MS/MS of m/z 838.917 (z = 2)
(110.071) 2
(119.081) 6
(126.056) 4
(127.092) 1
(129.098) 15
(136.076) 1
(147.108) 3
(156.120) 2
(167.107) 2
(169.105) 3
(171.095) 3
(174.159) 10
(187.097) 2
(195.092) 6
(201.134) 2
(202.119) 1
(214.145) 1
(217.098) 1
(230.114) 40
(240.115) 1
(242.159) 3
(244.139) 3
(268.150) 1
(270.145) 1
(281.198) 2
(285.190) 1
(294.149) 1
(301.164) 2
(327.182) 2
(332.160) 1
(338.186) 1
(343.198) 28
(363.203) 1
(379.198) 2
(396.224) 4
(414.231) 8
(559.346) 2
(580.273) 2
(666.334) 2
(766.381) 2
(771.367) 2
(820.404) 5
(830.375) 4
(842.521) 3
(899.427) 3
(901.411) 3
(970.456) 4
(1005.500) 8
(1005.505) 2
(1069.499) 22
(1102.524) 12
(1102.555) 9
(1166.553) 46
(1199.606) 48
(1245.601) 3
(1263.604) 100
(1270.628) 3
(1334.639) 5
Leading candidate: TQLAPPPAASYSQAM(ox)K (confidence 99%)
PTMs: oxidation on M15 | Monoisotopic mass: 1675.8240 Da | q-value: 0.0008 | Precursor neutral mass: 1675.819 Da
Peak assignments:
| m/z | ion |
|---|---|
| 136.076 | imm(Y) |
| 202.119 | a_2 |
| 230.114 | b_2 |
| 294.149 | y_2 |
| 343.198 | b_3 |
| 363.203 | int APPP |
| 396.224 | b_4-H2O |
| 414.231 | b_4 |
| 580.273 | y_5 |
| 830.375 | y_7 |
| 901.411 | y_8 |
| 1005.500 | y_10-CH4SO |
| 1069.499 | y_10 |
| 1102.555 | y_11-CH4SO |
| 1166.553 | y_11 |
| 1199.606 | y_12-CH4SO |
| 1245.601 | y_12-H2O |
| 1263.604 | y_12 |
| 1334.639 | y_13 |

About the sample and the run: Digested with trypsin.